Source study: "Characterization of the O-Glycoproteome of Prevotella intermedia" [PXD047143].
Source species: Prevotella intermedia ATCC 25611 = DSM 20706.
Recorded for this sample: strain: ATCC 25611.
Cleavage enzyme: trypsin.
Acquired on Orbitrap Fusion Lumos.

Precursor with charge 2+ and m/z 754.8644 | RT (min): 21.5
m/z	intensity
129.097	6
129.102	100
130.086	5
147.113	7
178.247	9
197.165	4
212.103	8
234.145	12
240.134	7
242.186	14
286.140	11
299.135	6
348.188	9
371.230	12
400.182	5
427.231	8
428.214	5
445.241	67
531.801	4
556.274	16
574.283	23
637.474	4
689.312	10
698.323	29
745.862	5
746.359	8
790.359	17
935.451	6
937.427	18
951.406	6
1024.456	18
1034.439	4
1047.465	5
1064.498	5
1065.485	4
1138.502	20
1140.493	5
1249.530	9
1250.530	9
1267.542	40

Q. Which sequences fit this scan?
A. IKENSFTDEPNSK [very likely]

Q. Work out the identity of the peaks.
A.
y(1)-H2O: 129.102
y(1)-NH3: 130.086
y(1): 147.113
int. PN: 212.103
y(2): 234.145
b(2): 242.186
int. PNS: 299.135
y(3): 348.188
b(3): 371.230
y(4)-H2O: 427.231
y(4)-NH3: 428.214
y(4): 445.241
y(5)-H2O: 556.274
y(5): 574.283
y(6): 689.312
y(12)++: 698.323
precursor-H2O++: 745.862
precursor-NH3++: 746.359
y(7): 790.359
b(8): 935.451
y(8): 937.427
y(9): 1024.456
b(9)-NH3: 1047.465
b(9): 1064.498
y(10): 1138.502
y(11)-H2O: 1249.530
y(11)-H2O iso1: 1250.530
y(11): 1267.542

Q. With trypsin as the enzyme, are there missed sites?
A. Missed after K2; count 1.

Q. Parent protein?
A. Uncharacterized protein (CTM46_04625, A0A2D3LJS8), residues 197 to 209.

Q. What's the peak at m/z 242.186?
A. At m/z 242.186: b(2), corresponding to the first 2 residues (IK), charge 1+.

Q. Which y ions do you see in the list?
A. y1, y2, y3, y4, y5, y6, y7, y8, y9, y10, y11 and y12.